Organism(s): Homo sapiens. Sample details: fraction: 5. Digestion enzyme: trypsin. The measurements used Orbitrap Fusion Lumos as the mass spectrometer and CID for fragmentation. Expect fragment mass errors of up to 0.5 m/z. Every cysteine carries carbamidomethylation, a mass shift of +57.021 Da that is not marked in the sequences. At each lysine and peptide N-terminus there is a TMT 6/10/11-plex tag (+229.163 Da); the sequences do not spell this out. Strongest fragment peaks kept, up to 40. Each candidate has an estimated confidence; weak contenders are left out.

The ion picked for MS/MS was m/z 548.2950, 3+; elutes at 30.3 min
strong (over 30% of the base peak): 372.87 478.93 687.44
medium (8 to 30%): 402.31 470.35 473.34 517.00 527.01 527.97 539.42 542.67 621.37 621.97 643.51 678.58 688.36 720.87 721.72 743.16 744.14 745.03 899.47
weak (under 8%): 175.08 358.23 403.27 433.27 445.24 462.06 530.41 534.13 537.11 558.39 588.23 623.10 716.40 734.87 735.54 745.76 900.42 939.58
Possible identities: {"QSIEPDRADNIR": 0.99}
Monoisotopic mass: 1641.8637 Da
Bonds covered: 9 of 11
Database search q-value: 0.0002
Source protein: Microtubule-associated protein 9 (MAP9, Q49MG5)
Position in protein: 414-425
Taxon: Homo sapiens
Peak labels: 175.08 (y1); 358.23 (b1); 372.87 (y6++); 402.31 (y3); 403.27 (y3 iso1); 445.24 (b2); 478.93 (y8++); 530.41 (a3); 542.67 (parent-H2O+++); 558.39 (b3); 588.23 (y5); 621.37 (b9++); 643.51 (y11++); 678.58 (b10++); 687.44 (b4); 688.36 (b4 iso1); 734.87 (b11++); 899.47 (b6); 900.42 (b6 iso1)